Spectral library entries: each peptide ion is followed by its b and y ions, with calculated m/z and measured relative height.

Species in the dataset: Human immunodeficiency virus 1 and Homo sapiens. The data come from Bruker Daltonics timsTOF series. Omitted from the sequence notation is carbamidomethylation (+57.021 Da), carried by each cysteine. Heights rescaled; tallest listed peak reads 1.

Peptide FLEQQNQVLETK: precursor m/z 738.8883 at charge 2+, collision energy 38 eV
248.160(0.453) "y2"
261.160(0.477) "b2"
377.203(0.570) "y3"
390.202(0.860) "b3"
490.287(1.000) "y4"
518.261(0.314) "b4"
589.356(0.384) "y5"
646.320(0.709) "b5"
717.414(0.337) "y6"
831.457(0.826) "y7"
888.421(0.488) "b7"
959.516(0.360) "y8"
987.489(0.570) "b8"
1087.574(0.512) "y9"
1216.617(0.360) "y10"

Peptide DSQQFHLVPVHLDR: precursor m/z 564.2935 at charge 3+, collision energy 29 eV
290.146(0.372) "y2"
368.709(0.885) "y6(2+)"
372.159(0.372) "b6(2+)"
403.230(0.672) "y3"
418.243(0.513) "y7(2+)"
428.701(0.549) "b7(2+)"
459.183(0.283) "b4"
540.289(0.637) "y4"
543.314(0.487) "y9(2+)"
576.296(0.292) "b10(2+)"
606.252(0.469) "b5"
616.849(0.558) "y10(2+)"
639.357(0.345) "y5"
680.878(1.000) "y11(2+)"
701.367(0.292) "b12(2+)"
736.410(1.000) "y6"
743.311(0.354) "b6"
744.907(0.354) "y12(2+)"
788.423(0.292) "y13(2+)"
835.478(0.257) "y7"
856.395(0.416) "b7"
948.562(0.549) "y8"
955.463(0.416) "b8"
1085.621(0.372) "y9"

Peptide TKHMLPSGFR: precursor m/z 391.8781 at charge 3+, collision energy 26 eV
230.150(0.478) "b2"
249.628(0.836) "b4(2+)"
282.150(0.672) "y5(2+)"
306.170(0.522) "b5(2+)"
367.209(0.478) "b3"
379.209(0.478) "y3"
466.241(1.000) "y4"
498.249(0.746) "b4"
563.294(0.687) "y5"
611.333(0.582) "b5"
676.378(0.433) "y6"

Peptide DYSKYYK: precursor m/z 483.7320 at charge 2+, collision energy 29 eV
279.098(0.376) "b2"
310.176(0.406) "y2"
366.130(0.260) "b3"
473.239(0.563) "y3"
601.334(0.376) "y4"
657.288(0.255) "b5"
688.366(1.000) "y5"
851.430(0.236) "y6"

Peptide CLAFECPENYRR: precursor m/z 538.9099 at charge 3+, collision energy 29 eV
274.122(0.369) "b2"
417.714(0.352) "y6(2+)"
492.228(0.162) "b4"
494.283(0.184) "y3"
497.730(0.302) "y7(2+)"
562.251(0.352) "y8(2+)"
608.326(0.246) "y4"
635.785(0.296) "y9(2+)"
671.304(1.000) "y10(2+)"
727.846(0.452) "y11(2+)"
834.422(0.196) "y6"